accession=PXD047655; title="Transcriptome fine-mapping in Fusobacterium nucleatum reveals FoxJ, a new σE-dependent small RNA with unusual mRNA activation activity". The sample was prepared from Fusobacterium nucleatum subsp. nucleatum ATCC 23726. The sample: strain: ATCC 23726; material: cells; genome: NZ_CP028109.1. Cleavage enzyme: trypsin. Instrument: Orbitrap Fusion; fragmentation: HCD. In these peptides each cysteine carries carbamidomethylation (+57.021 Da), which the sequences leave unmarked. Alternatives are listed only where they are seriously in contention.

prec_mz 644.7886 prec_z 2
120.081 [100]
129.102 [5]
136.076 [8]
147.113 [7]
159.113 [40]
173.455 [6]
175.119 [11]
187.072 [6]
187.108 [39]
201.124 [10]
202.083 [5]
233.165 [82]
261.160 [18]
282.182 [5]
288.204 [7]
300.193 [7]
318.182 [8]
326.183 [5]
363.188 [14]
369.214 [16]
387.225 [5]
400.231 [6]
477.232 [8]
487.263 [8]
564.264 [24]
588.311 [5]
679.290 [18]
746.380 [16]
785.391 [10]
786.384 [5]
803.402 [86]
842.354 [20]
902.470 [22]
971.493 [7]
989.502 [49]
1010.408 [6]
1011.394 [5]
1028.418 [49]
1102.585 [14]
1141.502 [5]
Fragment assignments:
147.11	y1
363.19	y3
477.23	y4
564.26	y5
679.29	y6
842.35	y7
1028.42	y9
1141.50	y10
261.16	b2
318.18	b3
129.10	y1-H2O
1010.41	y9-H2O
1011.39	y9-NH3
233.17	a2
187.07	GE internal
202.08	SN internal
120.08	F immonium
136.08	Y immonium
Leading candidate: FLGEYDSNSEK, probability 0.99
Modified residues: none
Elemental formula: C56H81N13O22
Share of listed intensity explained: 50%
Bond coverage: 9 of 10
From protein: C4-dicarboxylate anaerobic carrier (HMPREF0397_1069, D5RCY4)
Residues: 284-294
Measured neutral mass: 1287.563 Da
Order not fixed by the main ion series: S9-E10
Probable co-eluting peptide: SVISVGTGTSGPAR (2+, m/z 644.85): y1 175.12, b2 187.11, b3 300.19, b4 387.23, y4 400.23, y5 487.26, y6 588.31, y8 746.38, y9 803.40, y10 902.47, y11 989.50, y12 1102.59